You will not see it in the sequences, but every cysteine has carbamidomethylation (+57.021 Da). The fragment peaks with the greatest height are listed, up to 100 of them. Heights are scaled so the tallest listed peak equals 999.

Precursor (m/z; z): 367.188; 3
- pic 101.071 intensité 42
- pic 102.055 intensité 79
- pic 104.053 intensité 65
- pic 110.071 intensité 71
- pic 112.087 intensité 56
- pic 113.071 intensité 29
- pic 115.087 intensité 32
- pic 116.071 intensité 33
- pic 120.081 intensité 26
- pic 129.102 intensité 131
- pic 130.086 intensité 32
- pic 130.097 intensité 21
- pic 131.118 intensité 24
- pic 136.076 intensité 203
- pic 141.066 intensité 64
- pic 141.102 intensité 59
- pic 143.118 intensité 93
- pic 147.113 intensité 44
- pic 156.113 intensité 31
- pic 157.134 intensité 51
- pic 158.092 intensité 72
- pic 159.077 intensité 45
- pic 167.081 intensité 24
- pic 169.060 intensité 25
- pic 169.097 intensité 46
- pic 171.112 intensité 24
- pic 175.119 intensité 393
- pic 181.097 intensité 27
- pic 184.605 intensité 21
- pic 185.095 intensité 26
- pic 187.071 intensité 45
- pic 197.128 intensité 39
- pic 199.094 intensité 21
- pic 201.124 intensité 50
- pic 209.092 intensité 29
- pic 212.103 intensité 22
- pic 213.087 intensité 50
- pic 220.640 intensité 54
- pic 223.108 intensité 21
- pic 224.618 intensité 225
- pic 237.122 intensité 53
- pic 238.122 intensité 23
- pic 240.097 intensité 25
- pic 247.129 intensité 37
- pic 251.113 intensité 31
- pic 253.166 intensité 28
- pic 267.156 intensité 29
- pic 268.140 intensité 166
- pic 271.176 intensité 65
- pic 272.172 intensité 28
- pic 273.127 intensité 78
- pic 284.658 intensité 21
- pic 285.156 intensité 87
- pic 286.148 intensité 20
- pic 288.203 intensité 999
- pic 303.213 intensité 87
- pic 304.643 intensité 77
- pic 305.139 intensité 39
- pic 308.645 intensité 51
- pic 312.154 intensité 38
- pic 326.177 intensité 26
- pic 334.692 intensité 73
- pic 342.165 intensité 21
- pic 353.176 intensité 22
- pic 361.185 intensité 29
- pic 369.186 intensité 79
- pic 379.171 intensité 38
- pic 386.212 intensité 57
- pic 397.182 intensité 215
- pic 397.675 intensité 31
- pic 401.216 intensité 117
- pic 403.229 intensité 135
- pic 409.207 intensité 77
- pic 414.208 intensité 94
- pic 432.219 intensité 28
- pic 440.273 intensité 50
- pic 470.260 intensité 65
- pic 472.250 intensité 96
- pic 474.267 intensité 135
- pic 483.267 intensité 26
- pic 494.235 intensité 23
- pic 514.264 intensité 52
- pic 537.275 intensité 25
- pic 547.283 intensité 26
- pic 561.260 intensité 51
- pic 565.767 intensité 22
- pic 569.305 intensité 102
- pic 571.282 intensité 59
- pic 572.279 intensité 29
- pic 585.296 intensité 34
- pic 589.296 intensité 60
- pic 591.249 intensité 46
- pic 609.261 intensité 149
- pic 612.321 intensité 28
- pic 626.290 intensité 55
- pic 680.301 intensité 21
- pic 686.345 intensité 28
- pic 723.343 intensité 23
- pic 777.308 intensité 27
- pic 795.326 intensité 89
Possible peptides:
  QREPDADIR (confident)
Modified residues: none; Chemical formula: C44H74N16O17; Intensity explained: 50%; Bond coverage: 6 of 8; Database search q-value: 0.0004; From protein: Protein HGH1 homolog (HGH1, Q9BTY7); Taxon: Homo sapiens; Order not fixed by the main ion series: Q1-E3
Labelled peaks:
288.203  y2
175.119  y1
397.182  b3-NH3
268.140  b2-NH3
609.261  b5-NH3
403.229  y3
474.267  y4
414.208  b3
795.326  b7-NH3
102.055  E immonium
304.643  b5-H2O^2+
158.092  y1-NH3
271.176  y2-NH3
589.296  y5
571.282  y5-H2O
386.212  a3
112.087  R-NH3 immonium
626.290  b5
213.087  internal PD
187.071  internal DA
159.077  internal DA-CO
101.071  a1
247.129  b4-H2O^2+
397.675  b7-H2O^2+
361.185  parent-H2O^3+
267.156  b2-H2O
686.345  y6
494.235  b4-NH3
199.094  b3-NH3^2+
680.301  b6-NH3
286.148  y5-H2O^2+

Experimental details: The analysed material came from Homo sapiens. Experimental condition: strain: VCaP; material: prostate cancer cell line. The proteins underwent trypsin digestion. Run on Q Exactive Plus, fragmented with HCD.